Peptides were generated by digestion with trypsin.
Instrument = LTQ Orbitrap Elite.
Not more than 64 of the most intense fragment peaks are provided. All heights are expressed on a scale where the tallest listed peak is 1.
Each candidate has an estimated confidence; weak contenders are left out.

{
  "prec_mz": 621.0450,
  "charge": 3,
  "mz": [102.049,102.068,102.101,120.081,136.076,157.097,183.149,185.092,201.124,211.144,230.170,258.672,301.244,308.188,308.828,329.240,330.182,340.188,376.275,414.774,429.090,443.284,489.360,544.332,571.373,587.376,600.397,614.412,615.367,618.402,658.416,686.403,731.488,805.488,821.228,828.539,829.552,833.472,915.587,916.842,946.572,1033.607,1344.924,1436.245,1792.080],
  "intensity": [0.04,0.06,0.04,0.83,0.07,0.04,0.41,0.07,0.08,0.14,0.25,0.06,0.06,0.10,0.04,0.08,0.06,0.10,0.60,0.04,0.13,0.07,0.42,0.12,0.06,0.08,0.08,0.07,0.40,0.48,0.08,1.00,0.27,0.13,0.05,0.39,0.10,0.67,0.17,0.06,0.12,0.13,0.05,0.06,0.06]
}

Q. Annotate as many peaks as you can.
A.
120.081 immonium F
157.097 int SP-CO
183.149 int PL-CO
185.092 int SP
201.124 int LS
211.144 int PL
230.170 tag ion
301.244 a1
329.240 b1
340.188 int PLE
376.275 y1
414.774 y5++
443.284 b2
489.360 y2
544.332 b3
587.376 a4
600.397 y3-H2O
615.367 b4
618.402 y3
686.403 b5
731.488 y4
828.539 y5
833.472 b6
915.587 y6
946.572 b7
1033.607 b8

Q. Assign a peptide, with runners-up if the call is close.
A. (+229.16)-VNTAAFLSPLELK(+229.16)
Estimated confidence: 0.99

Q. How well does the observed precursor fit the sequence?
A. The error is +0.3 ppm relative to the theoretical m/z of 621.0448.

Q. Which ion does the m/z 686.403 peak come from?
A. Ion b5 is the peak at m/z 686.403: the first 5 residues (VNTAA), charge 1+.